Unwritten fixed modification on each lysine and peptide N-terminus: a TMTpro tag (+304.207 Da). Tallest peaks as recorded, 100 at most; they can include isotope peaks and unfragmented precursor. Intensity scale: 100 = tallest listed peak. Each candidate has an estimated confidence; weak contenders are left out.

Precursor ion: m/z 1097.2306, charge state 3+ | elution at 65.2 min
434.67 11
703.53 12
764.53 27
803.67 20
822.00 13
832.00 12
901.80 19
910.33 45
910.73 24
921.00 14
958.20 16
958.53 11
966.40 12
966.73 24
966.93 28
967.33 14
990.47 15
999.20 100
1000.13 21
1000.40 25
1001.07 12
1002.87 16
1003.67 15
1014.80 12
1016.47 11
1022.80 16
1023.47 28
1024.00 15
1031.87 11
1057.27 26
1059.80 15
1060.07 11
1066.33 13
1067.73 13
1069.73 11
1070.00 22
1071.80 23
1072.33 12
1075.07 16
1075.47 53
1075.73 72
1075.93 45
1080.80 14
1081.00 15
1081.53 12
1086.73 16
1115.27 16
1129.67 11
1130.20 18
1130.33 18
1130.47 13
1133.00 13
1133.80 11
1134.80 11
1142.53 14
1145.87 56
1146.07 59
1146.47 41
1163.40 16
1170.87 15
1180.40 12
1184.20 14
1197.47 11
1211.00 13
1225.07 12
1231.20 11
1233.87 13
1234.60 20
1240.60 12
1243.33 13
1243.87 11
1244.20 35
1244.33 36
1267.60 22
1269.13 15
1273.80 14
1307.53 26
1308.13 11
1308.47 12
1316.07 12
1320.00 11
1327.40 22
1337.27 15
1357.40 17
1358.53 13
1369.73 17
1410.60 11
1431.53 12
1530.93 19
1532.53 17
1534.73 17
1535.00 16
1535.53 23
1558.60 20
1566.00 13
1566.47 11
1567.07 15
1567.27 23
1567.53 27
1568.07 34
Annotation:
y8 999.20
y9 1130.33
y10 1244.33
y11 1357.40
b3 966.40
b10^2 910.33
b11^2 966.93
b12^2 1023.47
b14^2 1146.07
b17^2 1308.13
y8+i 1000.13
y11+i 1358.53
Possible identities:
- NKDQQSAFYEILNMPNLNEEQR (prob. 80%)
- another sequence or form (prob. 20%)
Observed mass: 3288.670 Da

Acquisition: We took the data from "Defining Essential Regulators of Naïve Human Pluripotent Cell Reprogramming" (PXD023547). The origin of the sample is Homo sapiens. Recorded for this sample: material: pluripotent stem cell chromatin; extract: anti-PCGF3+5 chromatin immunoprecipitation (RIME). Peptides were produced with trypsin as the protease. Instrument: Orbitrap Fusion Lumos, CID. Fragments were measured at unit resolution, so match them within 0.5 m/z.